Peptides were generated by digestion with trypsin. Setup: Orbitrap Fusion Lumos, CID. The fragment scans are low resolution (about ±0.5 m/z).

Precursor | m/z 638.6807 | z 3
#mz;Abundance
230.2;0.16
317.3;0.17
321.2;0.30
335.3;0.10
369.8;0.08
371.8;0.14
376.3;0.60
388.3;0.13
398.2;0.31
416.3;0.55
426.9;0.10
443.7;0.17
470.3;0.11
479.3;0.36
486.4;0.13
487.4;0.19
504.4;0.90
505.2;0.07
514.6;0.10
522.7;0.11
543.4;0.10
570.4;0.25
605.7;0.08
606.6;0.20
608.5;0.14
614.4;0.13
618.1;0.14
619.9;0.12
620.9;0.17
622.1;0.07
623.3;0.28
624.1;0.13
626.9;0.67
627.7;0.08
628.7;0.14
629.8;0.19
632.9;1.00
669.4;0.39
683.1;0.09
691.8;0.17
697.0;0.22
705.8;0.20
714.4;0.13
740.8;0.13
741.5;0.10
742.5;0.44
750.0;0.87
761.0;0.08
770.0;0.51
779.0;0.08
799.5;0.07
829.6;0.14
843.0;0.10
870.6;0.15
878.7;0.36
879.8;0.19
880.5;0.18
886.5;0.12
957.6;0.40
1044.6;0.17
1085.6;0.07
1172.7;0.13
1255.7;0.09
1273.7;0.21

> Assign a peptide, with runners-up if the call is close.
[TMT6plex]-SVPGVC[Carbamidomethyl]GASQTHQK[TMT6plex]
Reliability: confident

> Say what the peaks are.
* 317.3 = b1
* 321.2 = y3²⁺
* 371.8 = y4²⁺
* 376.3 = y1
* 388.3 = a2
* 416.3 = b2
* 479.3 = b8²⁺
* 486.4 = y2-H2O
* 487.4 = y2-NH3
* 504.4 = y2
* 505.2 = y2 13C
* 522.7 = b9²⁺
* 543.4 = y8²⁺
* 570.4 = b4
* 614.4 = y9-H2O²⁺
* 623.3 = y9²⁺ or y3-H2O
* 632.9 = precursor-H2O³⁺
* 669.4 = b5
* 697.0 = b12-H2O²⁺
* 705.8 = b12²⁺
* 742.5 = y4
* 750.0 = y12²⁺
* 761.0 = b13-H2O²⁺
* 770.0 = b13²⁺
* 799.5 = y13²⁺
* 829.6 = b6
* 870.6 = y5
* 886.5 = b7
* 957.6 = y6 or b8
* 1044.6 = b9
* 1085.6 = y8
* 1172.7 = b10
* 1255.7 = b11-H2O
* 1273.7 = b11

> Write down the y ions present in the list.
y1, y2, y3, y4, y5, y8, y12 and y13.

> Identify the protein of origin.
Probable ATP-dependent RNA helicase DDX52 (DDX52, Q9Y2R4), residues 54 to 67.

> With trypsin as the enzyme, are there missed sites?
None were missed.

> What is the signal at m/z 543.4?
You are looking at y8²⁺ at m/z 543.4, which corresponds to the last 8 residues (GASQTHQK), charge 2+.